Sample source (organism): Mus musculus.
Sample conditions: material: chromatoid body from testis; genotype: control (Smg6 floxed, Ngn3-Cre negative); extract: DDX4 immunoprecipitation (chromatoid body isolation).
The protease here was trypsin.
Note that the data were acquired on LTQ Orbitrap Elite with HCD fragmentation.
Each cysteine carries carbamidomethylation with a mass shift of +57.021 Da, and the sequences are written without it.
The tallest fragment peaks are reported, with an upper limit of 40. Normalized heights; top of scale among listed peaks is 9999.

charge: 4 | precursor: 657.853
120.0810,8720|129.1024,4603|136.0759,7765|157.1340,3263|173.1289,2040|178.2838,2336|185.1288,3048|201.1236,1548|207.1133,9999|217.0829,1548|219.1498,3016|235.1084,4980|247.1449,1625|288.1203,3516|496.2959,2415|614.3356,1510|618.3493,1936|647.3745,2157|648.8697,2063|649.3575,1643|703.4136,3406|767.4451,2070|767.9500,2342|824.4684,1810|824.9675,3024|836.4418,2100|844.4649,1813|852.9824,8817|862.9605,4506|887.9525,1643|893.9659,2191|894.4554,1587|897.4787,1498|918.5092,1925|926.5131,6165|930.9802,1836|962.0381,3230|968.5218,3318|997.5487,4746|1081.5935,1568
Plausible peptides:
* AYSEALAAFGNGALFVEKFIEKPR [90%]
Formula: C123H186N30O34
Monoisotopic mass: 2627.3748 Da
Bond coverage: 8 of 23
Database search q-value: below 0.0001
Annotated peaks:
120.0810,8720 = imm F|129.1024,4603 = unknown|136.0759,7765 = imm Y|157.1340,3263 = internal-AL-CO|173.1289,2040 = unknown|178.2838,2336 = unknown|185.1288,3048 = internal-AL|201.1236,1548 = unknown|207.1133,9999 = a2|217.0829,1548 = internal-SE|219.1498,3016 = internal-FV-CO|235.1084,4980 = b2|247.1449,1625 = internal-FV|288.1203,3516 = internal-SEA|496.2959,2415 = unknown|614.3356,1510 = unknown|618.3493,1936 = unknown|647.3745,2157 = unknown|648.8697,2063 = unknown|649.3575,1643 = unknown|703.4136,3406 = y11^2+|767.4451,2070 = y13^2+|767.9500,2342 = y13^2+ 13C|824.4684,1810 = y14^2+|824.9675,3024 = y14^2+ 13C|836.4418,2100 = unknown|844.4649,1813 = y15-NH3^2+|852.9824,8817 = y15^2+|862.9605,4506 = unknown|887.9525,1643 = unknown|893.9659,2191 = unknown|894.4554,1587 = unknown|897.4787,1498 = unknown|918.5092,1925 = unknown|926.5131,6165 = y16^2+|930.9802,1836 = unknown|962.0381,3230 = y17^2+|968.5218,3318 = unknown|997.5487,4746 = y18^2+|1081.5935,1568 = unknown